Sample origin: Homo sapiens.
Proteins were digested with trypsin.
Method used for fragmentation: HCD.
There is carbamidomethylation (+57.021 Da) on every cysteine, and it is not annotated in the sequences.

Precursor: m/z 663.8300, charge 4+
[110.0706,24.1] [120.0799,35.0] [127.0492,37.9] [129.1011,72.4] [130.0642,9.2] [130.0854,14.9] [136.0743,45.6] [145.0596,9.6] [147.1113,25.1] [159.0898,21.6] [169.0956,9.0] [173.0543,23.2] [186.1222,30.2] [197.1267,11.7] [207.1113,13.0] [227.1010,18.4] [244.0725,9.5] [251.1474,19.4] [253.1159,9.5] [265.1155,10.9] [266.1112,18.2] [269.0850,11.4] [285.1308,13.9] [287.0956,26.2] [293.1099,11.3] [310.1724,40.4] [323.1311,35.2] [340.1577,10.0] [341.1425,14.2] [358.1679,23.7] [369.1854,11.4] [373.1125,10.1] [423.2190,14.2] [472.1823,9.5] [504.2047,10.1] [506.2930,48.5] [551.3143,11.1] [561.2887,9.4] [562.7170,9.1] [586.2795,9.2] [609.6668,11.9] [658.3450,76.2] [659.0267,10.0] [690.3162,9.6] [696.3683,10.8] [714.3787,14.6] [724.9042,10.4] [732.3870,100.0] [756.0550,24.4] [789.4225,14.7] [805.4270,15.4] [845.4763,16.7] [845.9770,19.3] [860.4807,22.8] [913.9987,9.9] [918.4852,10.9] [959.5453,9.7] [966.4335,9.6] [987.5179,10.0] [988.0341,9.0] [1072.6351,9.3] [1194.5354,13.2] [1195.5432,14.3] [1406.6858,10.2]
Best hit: GDNVYEFHLEFLDLVKPEPVYK isolated at M+1, high, 85%; GDN[Deamidated]VYEFHLEFLDLVKPEPVYK, very low, 5%
A deamidated peptide is hard to tell from a heavier isotope of the unmodified one.
Modifications: none | Molecular formula: C126H183N27O36 | Explained intensity: 57% | Source protein: Very-long-chain (3R)-3-hydroxyacyl-CoA dehydratase 3 (HACD3, Q9P035) | Species: Homo sapiens | Observed mass: 2651.291 Da (M+1 peak) | Order not shown by the fragments: G1-D2, Y5-F7, L9-D13, P17-E18, P19-V20
Ion assignments, taking the likeliest candidate:
  147.1113 y1 +K
  310.1724 y2 +Y
  506.2930 y4 +PV
  732.3870 y6 +PE
  860.4807 y7 +K
  959.5453 y8 +V
  1072.6351 y9 +L
  845.4763 y14²⁺
  913.9987 y15²⁺ +H
  609.6668 y15³⁺
  756.0550 y18³⁺ +YEF
  173.0543 b2 +GD
  287.0956 b3 +N
  129.1011 y1-H2O
  130.0854 y1-NH3
  714.3787 y6-H2O
  269.0850 b3-H2O
  145.0596 a2
  197.1267 int(PV)
  227.1010 int(PE)
  251.1474 int(HL)
  265.1155 int(YE-CO)
  285.1308 int(FH)
  293.1099 int(YE)
  423.2190 int(PEPV)
  586.2795 int(PEPVY)
  110.0706 imm. H
  120.0799 imm. F
  136.0743 imm. Y
  845.9770 y14²⁺ isotope